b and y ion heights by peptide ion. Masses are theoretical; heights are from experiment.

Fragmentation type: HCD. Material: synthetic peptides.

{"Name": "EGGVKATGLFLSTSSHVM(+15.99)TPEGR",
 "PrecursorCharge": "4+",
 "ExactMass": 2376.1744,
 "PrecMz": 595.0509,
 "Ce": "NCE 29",
 "peakList": [[175.12, 0.010, "y1"], [232.14, 0.070, "y2"], [458.24, 0.080, "y4"], [471.73, 0.060, "y8++"], [480.76, 0.020, "b10++"], [515.24, 0.070, "y9++"], [558.76, 0.150, "y10++"], [609.28, 0.270, "y11++"], [643.34, 0.020, "b7"], [652.80, 1.000, "y12++"], [700.36, 0.130, "b8"], [706.32, 0.110, "y6"], [709.34, 0.350, "y13++"], [782.87, 0.100, "y14++"], [805.39, 0.070, "y7"], [813.45, 0.270, "b9"], [960.51, 0.190, "b10"], [1029.48, 0.020, "y9"], [1116.51, 0.010, "y10"]]}

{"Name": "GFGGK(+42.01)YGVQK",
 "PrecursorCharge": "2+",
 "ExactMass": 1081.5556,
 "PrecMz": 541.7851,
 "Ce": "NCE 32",
 "peakList": [[147.11, 0.380, "y1"], [205.10, 0.400, "b2"], [262.12, 0.080, "b3"], [275.17, 0.210, "y2"], [319.14, 0.020, "b4"], [374.24, 0.090, "y3"], [382.72, 0.090, "y6++"], [411.23, 0.050, "y7++"], [431.26, 0.410, "y4"], [439.74, 0.070, "y8++"], [489.25, 0.060, "b5"], [513.27, 0.070, "y9++"], [594.32, 0.590, "y5"], [652.31, 0.020, "b6"], [764.43, 0.100, "y6"], [808.40, 0.020, "b8"], [821.45, 0.200, "y7"], [878.47, 1.000, "y8"]]}

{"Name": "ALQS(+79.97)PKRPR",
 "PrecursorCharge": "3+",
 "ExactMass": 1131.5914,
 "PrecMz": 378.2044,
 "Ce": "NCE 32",
 "peakList": [[175.12, 0.110, "y1"], [185.13, 0.200, "b2"], [214.64, 0.010, "y3++"], [272.17, 0.440, "y2"], [278.69, 0.020, "y4++"], [313.19, 0.010, "b3"], [327.21, 1.000, "y5++"], [410.71, 0.040, "y6++"], [428.27, 0.070, "y3"], [474.74, 0.030, "y7++"], [531.28, 0.060, "y8++"], [556.37, 0.030, "y4"], [653.42, 0.210, "y5"]]}

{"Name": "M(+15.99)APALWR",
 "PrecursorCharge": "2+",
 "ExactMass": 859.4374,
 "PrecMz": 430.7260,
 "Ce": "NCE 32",
 "peakList": [[175.12, 0.140, "y1"], [219.08, 0.150, "b2"], [321.69, 0.230, "y5++"], [361.20, 0.070, "y2"], [474.28, 0.130, "y3"], [545.32, 0.230, "y4"], [642.37, 1.000, "y5"], [713.41, 0.080, "y6"]]}

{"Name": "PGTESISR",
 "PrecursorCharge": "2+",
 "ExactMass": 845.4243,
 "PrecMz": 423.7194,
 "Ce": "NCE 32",
 "peakList": [[155.08, 0.240, "b2"], [175.12, 0.160, "y1"], [256.13, 0.080, "b3"], [262.15, 0.050, "y2"], [375.24, 0.030, "y3"], [462.27, 0.350, "y4"], [591.31, 0.180, "y5"], [692.36, 0.350, "y6"], [749.38, 1.000, "y7"]]}

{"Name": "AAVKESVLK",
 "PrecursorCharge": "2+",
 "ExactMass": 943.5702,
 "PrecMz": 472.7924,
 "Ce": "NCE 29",
 "peakList": [[143.08, 0.290, "b2"], [147.11, 0.560, "y1"], [242.15, 0.160, "b3"], [260.20, 0.220, "y2"], [343.20, 0.010, "b7++"], [352.22, 0.140, "y6++"], [359.27, 0.010, "y3"], [370.24, 0.040, "b4"], [401.76, 1.000, "y7++"], [437.27, 0.560, "y8++"], [446.30, 0.120, "y4"], [499.29, 0.070, "b5"], [575.34, 0.400, "y5"], [685.39, 0.280, "b7"], [703.43, 0.630, "y6"], [798.47, 0.240, "b8"], [802.50, 0.320, "y7"], [873.54, 0.030, "y8"]]}

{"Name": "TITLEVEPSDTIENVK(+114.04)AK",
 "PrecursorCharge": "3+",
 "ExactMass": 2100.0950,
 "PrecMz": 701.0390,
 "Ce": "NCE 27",
 "peakList": [[147.11, 0.090, "y1"], [215.14, 0.870, "b2"], [218.15, 0.110, "y2"], [316.19, 0.260, "b3"], [401.72, 0.020, "y6++"], [429.27, 0.040, "b4"], [458.27, 0.030, "y7++"], [460.29, 0.270, "y3"], [508.79, 0.030, "y8++"], [558.31, 0.090, "b5"], [559.36, 0.090, "y4"], [609.82, 0.030, "y10++"], [657.38, 0.070, "b6"], [658.35, 1.000, "y11++"], [673.40, 0.280, "y5"], [722.87, 0.190, "y12++"], [772.40, 0.100, "y13++"], [786.42, 0.080, "b7"], [802.44, 0.580, "y6"], [836.92, 0.190, "y14++"], [893.47, 0.090, "y15++"], [915.53, 0.160, "y7"], [942.48, 0.020, "b16++"], [943.99, 0.260, "y16++"], [1016.57, 0.110, "y8"], [1085.54, 0.020, "b10"], [1131.60, 0.080, "y9"], [1186.58, 0.030, "b11"], [1218.63, 0.070, "y10"], [1299.67, 0.030, "b12"], [1315.69, 0.650, "y11"], [1444.73, 0.090, "y12"]]}

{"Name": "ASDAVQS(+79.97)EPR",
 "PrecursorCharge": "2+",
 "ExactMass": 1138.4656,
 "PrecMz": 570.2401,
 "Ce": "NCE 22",
 "peakList": [[159.08, 0.180, "b2"], [175.12, 0.100, "y1"], [272.17, 0.580, "y2"], [274.10, 0.360, "b3"], [345.14, 0.830, "b4"], [401.21, 0.130, "y3"], [433.69, 0.120, "y7++"], [444.21, 0.850, "b5"], [491.21, 0.630, "y8++"], [534.72, 0.230, "y9++"], [568.21, 0.650, "y4"], [572.27, 0.270, "b6"], [696.27, 1.000, "y5"], [795.34, 0.720, "y6"], [866.38, 0.340, "y7"], [868.31, 0.110, "b8"], [981.40, 0.270, "y8"]]}

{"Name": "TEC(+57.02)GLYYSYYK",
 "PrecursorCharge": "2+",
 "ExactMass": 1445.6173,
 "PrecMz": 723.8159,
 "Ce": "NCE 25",
 "peakList": [[147.11, 0.120, "y1"], [231.10, 1.000, "b2"], [310.18, 0.200, "y2"], [391.13, 0.240, "b3"], [448.15, 0.120, "b4"], [473.24, 0.110, "y3"], [560.27, 0.330, "y4"], [561.23, 0.130, "b5"], [608.77, 0.940, "y9++"], [673.29, 0.040, "y10++"], [723.33, 0.510, "y5"], [886.40, 0.760, "y6"], [999.48, 0.150, "y7"], [1056.50, 0.590, "y8"], [1216.53, 0.940, "y9"], [1345.58, 0.020, "y10"]]}

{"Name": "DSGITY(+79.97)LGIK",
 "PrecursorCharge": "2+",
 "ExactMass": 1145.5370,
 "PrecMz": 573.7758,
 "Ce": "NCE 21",
 "peakList": [[147.11, 0.040, "y1"], [203.07, 0.120, "b2"], [260.09, 0.160, "b3"], [260.20, 0.020, "y2"], [317.22, 0.040, "y3"], [373.17, 0.270, "b4"], [387.69, 0.010, "y6++"], [430.30, 0.050, "y4"], [444.24, 0.050, "y7++"], [472.75, 0.120, "y8++"], [474.22, 0.050, "b5"], [516.26, 0.060, "y9++"], [673.33, 0.150, "y5"], [717.25, 0.020, "b6"], [774.38, 1.000, "y6"], [830.33, 0.020, "b7"], [887.46, 0.060, "y7"], [944.49, 0.200, "y8"], [1000.44, 0.020, "b9"]]}

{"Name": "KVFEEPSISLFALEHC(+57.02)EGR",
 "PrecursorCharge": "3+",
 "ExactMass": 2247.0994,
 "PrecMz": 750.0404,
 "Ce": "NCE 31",
 "peakList": [[175.12, 0.062, "y1"], [228.17, 0.215, "b2"], [232.14, 0.277, "y2"], [329.64, 0.277, "y5++"], [361.18, 0.108, "y3"], [375.24, 0.092, "b3"], [394.16, 0.062, "y6++"], [409.21, 0.062, "b7++"], [450.70, 0.169, "y7++"], [486.22, 0.169, "y8++"], [504.28, 0.077, "b4"], [509.27, 0.092, "b9++"], [521.21, 0.431, "y4"], [559.76, 0.169, "y9++"], [565.81, 0.015, "b10++"], [616.30, 0.123, "y10++"], [633.32, 0.231, "b5"], [639.34, 0.046, "b11++"], [658.27, 0.877, "y5"], [659.81, 0.154, "y11++"], [674.86, 0.031, "b12++"], [716.36, 0.092, "y12++"], [759.87, 0.092, "y13++"], [787.32, 0.815, "y6"], [808.40, 1.000, "y14++"], [817.41, 0.154, "b7"], [872.92, 0.185, "y15++"], [900.40, 0.692, "y7"], [930.49, 0.139, "b8"], [937.44, 0.123, "y16++"], [971.44, 0.784, "y8"], [1010.98, 0.400, "y17++"], [1017.53, 0.200, "b9"], [1060.51, 0.108, "y18++"], [1118.50, 0.708, "y9"], [1130.61, 0.262, "b10"], [1231.59, 0.185, "y10"], [1277.68, 0.046, "b11"], [1318.62, 0.369, "y11"], [1348.71, 0.062, "b12"], [1431.70, 0.031, "y12"], [1518.74, 0.015, "y13"], [1615.79, 0.062, "y14"]]}

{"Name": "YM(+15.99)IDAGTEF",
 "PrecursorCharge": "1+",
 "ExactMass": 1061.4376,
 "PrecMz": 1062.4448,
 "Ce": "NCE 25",
 "peakList": [[295.13, 0.050, "y2"], [311.11, 1.000, "b2"], [396.18, 0.060, "y3"], [424.19, 0.390, "b3"], [453.20, 0.060, "y4"], [524.24, 0.160, "y5"], [539.22, 0.800, "b4"], [610.25, 0.600, "b5"], [639.26, 0.290, "y6"], [667.28, 0.310, "b6"], [752.35, 0.390, "y7"], [768.32, 0.470, "b7"], [897.37, 0.490, "b8"], [899.38, 0.030, "y8"]]}